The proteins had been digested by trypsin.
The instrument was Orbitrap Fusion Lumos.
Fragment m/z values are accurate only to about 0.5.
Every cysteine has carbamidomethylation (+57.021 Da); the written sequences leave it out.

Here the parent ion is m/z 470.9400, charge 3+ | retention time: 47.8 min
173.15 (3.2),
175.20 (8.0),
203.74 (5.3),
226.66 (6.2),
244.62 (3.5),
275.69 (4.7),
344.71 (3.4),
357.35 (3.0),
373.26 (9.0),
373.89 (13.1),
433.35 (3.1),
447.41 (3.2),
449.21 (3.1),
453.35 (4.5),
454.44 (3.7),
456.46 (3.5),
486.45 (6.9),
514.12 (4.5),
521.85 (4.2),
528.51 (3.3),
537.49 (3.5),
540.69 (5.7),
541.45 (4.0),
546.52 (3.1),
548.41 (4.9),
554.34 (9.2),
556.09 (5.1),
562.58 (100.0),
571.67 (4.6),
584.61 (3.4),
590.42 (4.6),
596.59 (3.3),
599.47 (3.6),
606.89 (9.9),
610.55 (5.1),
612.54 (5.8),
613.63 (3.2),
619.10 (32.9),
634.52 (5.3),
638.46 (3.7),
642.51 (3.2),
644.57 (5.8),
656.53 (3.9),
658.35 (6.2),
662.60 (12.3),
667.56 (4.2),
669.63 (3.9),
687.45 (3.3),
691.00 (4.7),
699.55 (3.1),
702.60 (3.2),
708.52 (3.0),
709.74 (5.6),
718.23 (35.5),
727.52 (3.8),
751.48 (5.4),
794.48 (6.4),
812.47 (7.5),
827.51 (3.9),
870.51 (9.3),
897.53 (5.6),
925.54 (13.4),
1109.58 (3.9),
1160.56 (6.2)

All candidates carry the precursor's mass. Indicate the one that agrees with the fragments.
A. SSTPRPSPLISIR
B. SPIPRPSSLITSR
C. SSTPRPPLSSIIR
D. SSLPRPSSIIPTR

Candidate D, SSLPRPSSIIPTR.

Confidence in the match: confident
Peak labels: 175.20: y1 | 373.26: y3 | 486.45: y4 | 562.58: y10²⁺ | 599.47: y5 | 619.10: y11²⁺ or b12²⁺ | 638.46: b6 | 662.60: y12²⁺ | 794.48: b8-H2O | 812.47: b8 | 870.51: y8 | 925.54: b9